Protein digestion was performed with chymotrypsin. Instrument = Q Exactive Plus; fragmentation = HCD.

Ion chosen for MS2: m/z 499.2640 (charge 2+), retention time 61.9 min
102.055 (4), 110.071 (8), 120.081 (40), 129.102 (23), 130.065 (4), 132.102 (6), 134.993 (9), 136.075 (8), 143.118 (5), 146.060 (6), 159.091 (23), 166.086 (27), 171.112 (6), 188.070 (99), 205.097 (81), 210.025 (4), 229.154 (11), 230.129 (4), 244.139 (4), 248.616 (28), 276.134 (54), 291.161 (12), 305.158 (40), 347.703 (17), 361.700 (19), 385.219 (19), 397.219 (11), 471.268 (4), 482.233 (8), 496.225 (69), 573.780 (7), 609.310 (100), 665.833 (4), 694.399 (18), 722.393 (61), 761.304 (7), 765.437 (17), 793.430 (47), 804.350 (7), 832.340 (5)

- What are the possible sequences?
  {"SRHDIIAW": "99%"}

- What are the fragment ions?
  205.097 [y(1)], 276.134 [y(2)], 244.139 [b(2)], 496.225 [b(4)], 248.616 [b(4) 2+], 609.310 [b(5)], 305.158 [b(5) 2+], 722.393 [b(6)], 361.700 [b(6) 2+], 793.430 [b(7)], 397.219 [b(7) 2+], 694.399 [a(6)], 765.437 [a(7)], 110.071 [imm(H)], 159.091 [imm(W)]

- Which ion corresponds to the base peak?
  The annotation at m/z 609.310 is b(5), which stands for the first 5 residues (SRHDI), charge 1+.

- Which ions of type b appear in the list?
  b2, b4, b5, b6 and b7.